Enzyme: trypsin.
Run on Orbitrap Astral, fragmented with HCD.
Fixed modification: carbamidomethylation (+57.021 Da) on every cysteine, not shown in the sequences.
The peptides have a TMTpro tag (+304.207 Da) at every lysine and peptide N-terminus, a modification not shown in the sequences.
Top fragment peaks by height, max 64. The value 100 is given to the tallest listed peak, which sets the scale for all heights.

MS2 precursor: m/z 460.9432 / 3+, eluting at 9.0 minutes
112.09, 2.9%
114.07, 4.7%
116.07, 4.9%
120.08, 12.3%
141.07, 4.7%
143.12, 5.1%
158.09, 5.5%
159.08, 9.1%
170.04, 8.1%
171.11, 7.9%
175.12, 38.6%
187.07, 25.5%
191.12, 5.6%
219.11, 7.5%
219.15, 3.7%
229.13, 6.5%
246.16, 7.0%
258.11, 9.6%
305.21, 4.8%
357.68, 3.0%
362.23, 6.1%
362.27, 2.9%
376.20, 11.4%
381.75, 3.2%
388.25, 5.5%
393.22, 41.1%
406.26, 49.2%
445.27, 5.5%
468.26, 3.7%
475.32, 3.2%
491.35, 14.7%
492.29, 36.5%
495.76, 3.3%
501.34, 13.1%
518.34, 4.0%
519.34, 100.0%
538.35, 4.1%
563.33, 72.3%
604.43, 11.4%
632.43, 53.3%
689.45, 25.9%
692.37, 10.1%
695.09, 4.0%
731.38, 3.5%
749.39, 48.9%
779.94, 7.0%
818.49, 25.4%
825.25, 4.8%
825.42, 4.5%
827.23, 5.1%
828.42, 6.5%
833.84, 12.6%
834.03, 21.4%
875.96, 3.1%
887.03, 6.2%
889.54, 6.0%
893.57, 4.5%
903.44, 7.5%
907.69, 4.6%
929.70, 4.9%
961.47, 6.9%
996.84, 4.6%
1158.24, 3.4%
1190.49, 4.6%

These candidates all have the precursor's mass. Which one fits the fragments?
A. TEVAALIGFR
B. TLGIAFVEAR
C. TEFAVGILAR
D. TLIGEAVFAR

Answer: D

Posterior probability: 99%
Ions assigned: Imm-R-NH3 112.09; Imm-F 120.08; int(IG-CO) 143.12; y1-NH3 158.09; int(GE-CO) 159.08; int(IG) 171.11; y1 175.12; int(GE) 187.07; int(FA-CO) 191.12; int(FA) 219.11; y2-NH3 229.13; y2 246.16; int(GEA) 258.11; cleaved tag 305.21; y3-NH3 376.20; y3 393.22; b1 406.26; a2 491.35; y4 492.29; b2-H2O 501.34; b2 519.34; y5 563.33; a3 604.43; b3 632.43; b4 689.45; y6 692.37; y7-H2O 731.38; y7 749.39; b5 818.49; b6 889.54